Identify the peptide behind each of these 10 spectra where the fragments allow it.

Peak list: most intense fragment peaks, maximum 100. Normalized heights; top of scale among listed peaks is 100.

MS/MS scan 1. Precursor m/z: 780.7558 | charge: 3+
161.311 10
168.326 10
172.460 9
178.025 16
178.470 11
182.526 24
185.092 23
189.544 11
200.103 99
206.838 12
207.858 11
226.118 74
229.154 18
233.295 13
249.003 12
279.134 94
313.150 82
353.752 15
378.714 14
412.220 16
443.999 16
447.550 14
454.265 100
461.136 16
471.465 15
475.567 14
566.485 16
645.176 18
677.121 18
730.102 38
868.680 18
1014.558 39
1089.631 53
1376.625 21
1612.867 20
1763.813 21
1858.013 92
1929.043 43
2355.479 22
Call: (ac)-AAQVAPAAASSLGNPPPPPSELKK, 0.60; or other, 0.40
Identified fragments: 185.092 b2+; 313.150 b3+; 412.220 b4+; 1014.558 y21++; 1089.631 y10+; 1858.013 y19+; 1929.043 y20+

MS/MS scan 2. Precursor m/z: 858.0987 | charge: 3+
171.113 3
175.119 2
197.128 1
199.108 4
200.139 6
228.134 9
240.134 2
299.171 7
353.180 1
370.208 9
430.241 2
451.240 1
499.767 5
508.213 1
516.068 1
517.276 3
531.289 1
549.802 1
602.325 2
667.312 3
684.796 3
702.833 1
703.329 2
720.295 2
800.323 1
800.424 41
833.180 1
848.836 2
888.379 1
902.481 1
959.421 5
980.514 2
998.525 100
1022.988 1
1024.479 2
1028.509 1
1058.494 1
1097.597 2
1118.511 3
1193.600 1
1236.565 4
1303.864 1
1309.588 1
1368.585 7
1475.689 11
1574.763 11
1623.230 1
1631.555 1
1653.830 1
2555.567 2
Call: NLAAFPASHDPDPAAVPTPTATPSAR, 0.99
Formula: C113H174N32O37; Error: +1.0 ppm; Backbone bonds with an ion: 16 of 25; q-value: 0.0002; Protein: Misshapen-like kinase 1 (Mink1, Q9JM52)
Identified fragments: 171.113 internal-AV; 175.119 y1+; 197.128 internal-VP; 199.108 internal-PT; 200.139 a2+; 228.134 b2+; 240.134 internal-PAA; 299.171 b3+; 353.180 b4-NH3+; 370.208 b4+; 430.241 y4+; 451.240 y9++; 499.767 y10++; 508.213 internal-PASHD; 517.276 b5+; 531.289 y5+; 602.325 y6+; 667.312 b13++; 702.833 b14++; 800.424 y8+; 980.514 y10-H2O+; 998.525 y10+; 1024.479 b10+; 1028.509 y21++; 1097.597 y11+; 1236.565 b12+; 1475.689 b15+; 1574.763 b16+

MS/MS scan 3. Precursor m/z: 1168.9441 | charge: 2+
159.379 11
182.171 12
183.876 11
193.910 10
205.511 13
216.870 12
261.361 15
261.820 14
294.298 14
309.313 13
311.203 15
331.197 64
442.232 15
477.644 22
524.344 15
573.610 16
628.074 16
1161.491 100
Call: EDEDEENEWGEEEEEQPSK, 0.60; or other, 0.40
Identified fragments: 331.197 y3+; 442.232 y4-NH3+; 1161.491 y10+

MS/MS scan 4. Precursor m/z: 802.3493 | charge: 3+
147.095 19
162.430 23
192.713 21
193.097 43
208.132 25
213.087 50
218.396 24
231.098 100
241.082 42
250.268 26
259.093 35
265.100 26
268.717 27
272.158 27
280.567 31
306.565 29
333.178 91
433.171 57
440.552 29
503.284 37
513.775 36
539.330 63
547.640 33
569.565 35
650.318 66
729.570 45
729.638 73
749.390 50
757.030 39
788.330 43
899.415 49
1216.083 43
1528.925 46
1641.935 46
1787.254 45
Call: EEGYEPDKTEAEDYVM(ox)AVADK, 0.90
Formula: C102H153N23O42S; Error: -0.1 ppm; Backbone bonds with an ion: 6 of 20; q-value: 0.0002; Protein: Microtubule-associated protein 1B (Map1b, P14873)
Identified fragments: 231.098 a2+; 241.082 b2-H2O+; 259.093 b2+; 333.178 y3+; 503.284 y5+; 650.318 y6+; 749.390 y7+; 899.415 y16++

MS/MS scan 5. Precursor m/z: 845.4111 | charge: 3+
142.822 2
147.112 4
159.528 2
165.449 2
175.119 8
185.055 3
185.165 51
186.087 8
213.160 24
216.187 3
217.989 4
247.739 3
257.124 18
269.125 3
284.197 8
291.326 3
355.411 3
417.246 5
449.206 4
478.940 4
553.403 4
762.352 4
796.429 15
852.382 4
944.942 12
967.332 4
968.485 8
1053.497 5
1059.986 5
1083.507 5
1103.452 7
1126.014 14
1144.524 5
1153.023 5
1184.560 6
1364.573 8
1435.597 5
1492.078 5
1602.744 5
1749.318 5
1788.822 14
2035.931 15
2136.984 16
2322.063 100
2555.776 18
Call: IVANTFTTYTTHTDGDIHELER, 0.99
Formula: C110H168N30O39; Error: +1.2 ppm; Backbone bonds with an ion: 12 of 21; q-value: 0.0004; Protein: Nuclear transcription factor, X-box binding-like 1 (Nfxl1, E9Q8I7)
Identified fragments: 175.119 y1+; 185.165 a2+; 186.087 internal-AN; 213.160 b2+; 284.197 b3+; 417.246 y3+; 762.352 y13++; 796.429 y6+; 944.942 y16++; 968.485 y8+; 1059.986 y18-H2O++; 1083.507 y9+; 1126.014 y19++; 1153.023 y20-NH3++; 1184.560 y10+; 2035.931 y17+; 2136.984 y18+; 2322.063 y20+

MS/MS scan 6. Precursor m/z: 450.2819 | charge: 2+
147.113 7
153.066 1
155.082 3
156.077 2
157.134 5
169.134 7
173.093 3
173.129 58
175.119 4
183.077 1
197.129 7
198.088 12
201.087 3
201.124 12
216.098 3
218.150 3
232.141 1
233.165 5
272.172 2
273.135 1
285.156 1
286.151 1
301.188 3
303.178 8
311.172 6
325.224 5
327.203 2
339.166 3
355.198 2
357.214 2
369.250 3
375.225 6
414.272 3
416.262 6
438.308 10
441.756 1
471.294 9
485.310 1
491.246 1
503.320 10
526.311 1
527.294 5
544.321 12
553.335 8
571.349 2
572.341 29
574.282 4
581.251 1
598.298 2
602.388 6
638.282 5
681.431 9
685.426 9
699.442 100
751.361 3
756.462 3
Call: TVPVKIDK, 0.98
Formula: C41H74N10O12; Error: +0.5 ppm; Backbone bonds with an ion: 5 of 7; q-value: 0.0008; Protein: Signal recognition particle subunit SRP68 (Srp68, Q8BMA6)
Identified fragments: 147.113 y1+; 169.134 internal-VP-CO; 173.129 a2+; 197.129 internal-VP; 201.124 b2+; 325.224 internal-PVK; 357.214 y3-H2O+; 375.225 y3+; 438.308 internal-PVKI; 485.310 y4-H2O+; 503.320 y4+; 553.335 internal-PVKID; 602.388 y5+; 681.431 y6-H2O+; 699.442 y6+

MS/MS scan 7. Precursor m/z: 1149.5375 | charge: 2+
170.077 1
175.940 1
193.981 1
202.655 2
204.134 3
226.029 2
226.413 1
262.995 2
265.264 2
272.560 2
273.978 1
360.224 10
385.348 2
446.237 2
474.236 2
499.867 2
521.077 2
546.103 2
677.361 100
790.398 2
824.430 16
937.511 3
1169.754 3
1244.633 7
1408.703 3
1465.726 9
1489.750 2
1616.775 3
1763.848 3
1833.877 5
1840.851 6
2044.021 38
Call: LSEQGGDFGYSGYLFPGYGVGK, 0.90
Formula: C107H148N24O33; Error: -1.6 ppm; Backbone bonds with an ion: 7 of 21; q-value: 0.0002; Protein: Mex3 RNA binding family member A (Mex3a, G3UYU0)
Identified fragments: 204.134 y2+; 360.224 y4+; 474.236 internal-PGYGV; 677.361 y7+; 824.430 y8+; 937.511 y9+; 1244.633 y12+; 1840.851 y18+

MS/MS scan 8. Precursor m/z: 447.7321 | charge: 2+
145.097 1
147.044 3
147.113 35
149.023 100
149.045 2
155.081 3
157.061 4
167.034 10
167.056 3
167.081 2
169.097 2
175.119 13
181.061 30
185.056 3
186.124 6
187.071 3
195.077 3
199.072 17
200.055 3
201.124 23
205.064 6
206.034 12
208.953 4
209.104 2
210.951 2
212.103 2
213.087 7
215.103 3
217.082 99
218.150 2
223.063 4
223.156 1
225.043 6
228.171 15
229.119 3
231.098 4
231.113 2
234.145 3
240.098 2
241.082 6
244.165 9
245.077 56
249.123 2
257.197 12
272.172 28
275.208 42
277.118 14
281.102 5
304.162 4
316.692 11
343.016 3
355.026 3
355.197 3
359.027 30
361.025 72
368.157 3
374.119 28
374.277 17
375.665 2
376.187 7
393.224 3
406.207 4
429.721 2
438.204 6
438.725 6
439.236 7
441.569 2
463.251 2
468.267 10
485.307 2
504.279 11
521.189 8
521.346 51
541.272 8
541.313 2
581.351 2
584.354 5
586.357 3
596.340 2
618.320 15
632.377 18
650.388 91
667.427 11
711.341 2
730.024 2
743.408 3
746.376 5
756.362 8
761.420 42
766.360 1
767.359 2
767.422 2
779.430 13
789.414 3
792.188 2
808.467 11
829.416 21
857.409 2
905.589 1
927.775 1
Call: DEEFVKK, 0.99
Formula: C40H63N9O14; Error: +0.2 ppm; Backbone bonds with an ion: 6 of 6; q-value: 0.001; Protein: Myelin expression factor 2 (Myef2, Q8C854)
Identified fragments: 147.113 y1+; 217.082 a2+; 228.171 internal-VK; 245.077 b2+; 249.123 internal-EF-CO; 257.197 y2-H2O+; 275.208 y2+; 277.118 internal-EF; 316.692 y5-H2O++; 374.119 b3+; 374.277 y3+; 376.187 internal-EFV; 438.725 precursor-H2O++; 504.279 internal-EFVK; 521.189 b4+; 521.346 y4+; 632.377 y5-H2O+; 650.388 y5+; 761.420 y6-H2O+; 779.430 y6+

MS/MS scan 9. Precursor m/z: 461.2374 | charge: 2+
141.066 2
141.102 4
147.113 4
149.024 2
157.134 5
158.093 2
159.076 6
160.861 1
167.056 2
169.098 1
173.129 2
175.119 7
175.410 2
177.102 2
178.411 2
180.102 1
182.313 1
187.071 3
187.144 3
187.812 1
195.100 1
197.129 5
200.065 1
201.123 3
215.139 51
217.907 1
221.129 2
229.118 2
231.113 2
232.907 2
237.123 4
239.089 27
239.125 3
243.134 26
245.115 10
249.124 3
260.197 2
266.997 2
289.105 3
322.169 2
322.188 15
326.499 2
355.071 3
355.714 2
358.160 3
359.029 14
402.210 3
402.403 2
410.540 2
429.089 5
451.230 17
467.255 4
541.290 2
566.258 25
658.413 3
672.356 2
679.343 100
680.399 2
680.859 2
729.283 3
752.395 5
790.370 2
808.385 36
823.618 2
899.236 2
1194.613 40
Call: LELDEFR, 0.99
Formula: C41H64N10O14; Error: -0.1 ppm; Backbone bonds with an ion: 6 of 6; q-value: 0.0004; Protein: Centrosomal protein of 55 kDa (Cep55, Q8BT07)
Identified fragments: 158.093 y1-NH3+; 175.119 y1+; 201.123 internal-LD-CO; 215.139 a2+; 229.118 internal-LD; 243.134 b2+; 322.188 y2+; 358.160 internal-ELD; 451.230 y3+; 566.258 y4+; 679.343 y5+; 790.370 y6-H2O+; 808.385 y6+

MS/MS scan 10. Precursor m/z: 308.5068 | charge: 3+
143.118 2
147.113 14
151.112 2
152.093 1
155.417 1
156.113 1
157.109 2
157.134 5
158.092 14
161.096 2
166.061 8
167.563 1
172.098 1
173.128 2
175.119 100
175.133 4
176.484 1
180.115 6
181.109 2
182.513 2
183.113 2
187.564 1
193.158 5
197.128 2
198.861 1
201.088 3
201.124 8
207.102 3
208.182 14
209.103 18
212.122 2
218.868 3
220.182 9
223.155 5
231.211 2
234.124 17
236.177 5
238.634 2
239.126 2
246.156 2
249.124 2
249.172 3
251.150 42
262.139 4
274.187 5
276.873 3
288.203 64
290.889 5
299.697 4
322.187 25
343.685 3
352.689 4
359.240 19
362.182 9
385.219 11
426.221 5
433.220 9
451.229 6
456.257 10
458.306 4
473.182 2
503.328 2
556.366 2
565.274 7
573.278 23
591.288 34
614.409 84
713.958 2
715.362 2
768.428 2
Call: IHAENAIR, 0.99
Formula: C39H66N14O12; Error: +0.1 ppm; Backbone bonds with an ion: 6 of 7; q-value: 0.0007
Identified fragments: 157.109 y1-H2O+; 158.092 y1-NH3+; 175.119 y1+; 181.109 internal-HA-CO; 201.088 internal-AE; 209.103 internal-HA; 223.155 a2+; 251.150 b2+; 288.203 y2+; 322.187 b3+; 359.240 y3+; 433.220 b4-H2O+; 451.229 b4+; 456.257 y4-NH3+; 565.274 b5+

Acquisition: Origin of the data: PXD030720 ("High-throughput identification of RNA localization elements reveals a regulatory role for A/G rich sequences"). The sample was prepared from Mus musculus. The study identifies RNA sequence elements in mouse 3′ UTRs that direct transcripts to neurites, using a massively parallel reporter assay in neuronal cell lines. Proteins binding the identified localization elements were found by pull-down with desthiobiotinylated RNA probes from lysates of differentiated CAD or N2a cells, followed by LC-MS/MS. Desthiobiotinylated in vitro transcribed RNA probes on streptavidin beads incubated with differentiated CAD or N2a cell lysate; eluates TCA-precipitated, microwave-assisted trypsin digestion; nanoAcquity UPLC with Q Exactive, HCD; MaxQuant label-free. The proteins had been digested by trypsin. Note that the instrument was Q Exactive HF. Multiply charged fragments may be listed at their singly charged m/z, since the data were charge-deconvoluted.